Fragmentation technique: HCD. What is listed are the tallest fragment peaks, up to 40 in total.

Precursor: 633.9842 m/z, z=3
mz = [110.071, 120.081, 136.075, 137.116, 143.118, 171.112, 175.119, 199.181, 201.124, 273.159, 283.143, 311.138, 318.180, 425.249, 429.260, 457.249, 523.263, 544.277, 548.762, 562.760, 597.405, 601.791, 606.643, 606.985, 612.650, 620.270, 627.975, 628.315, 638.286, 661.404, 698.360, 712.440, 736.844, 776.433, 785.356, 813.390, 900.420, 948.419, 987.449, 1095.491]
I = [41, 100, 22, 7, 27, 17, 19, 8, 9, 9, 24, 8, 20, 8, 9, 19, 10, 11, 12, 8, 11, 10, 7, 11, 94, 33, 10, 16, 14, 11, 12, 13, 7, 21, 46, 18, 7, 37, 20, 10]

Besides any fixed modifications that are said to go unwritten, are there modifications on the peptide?
Yes, specifically oxidation on M13.

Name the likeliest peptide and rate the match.
1. SLRPDEDSSHDLM(+15.99)LLR | 0.90

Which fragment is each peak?
175.119: y1
661.404: y5
776.433: y6
457.249: y7(2+)
544.277: y9(2+)
601.791: y10(2+)
201.124: b2
698.360: b6
813.390: b7
900.420: b8
987.449: b9
562.760: b10(2+)
620.270: b11(2+)
712.440: y6-CH4SO
425.249: y7-CH4SO(2+)
612.650: parent-CH4SO(3+)
627.975: parent-H2O(3+)
628.315: parent-NH3(3+)
110.071: H immonium

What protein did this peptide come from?
Kallikrein-2 (KLK2, P20151), residues 110 to 125.

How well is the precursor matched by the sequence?
Calculated m/z 633.9792 implies an error of +8.0 ppm.

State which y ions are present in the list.
y1, y5, y6, y7, y9 and y10.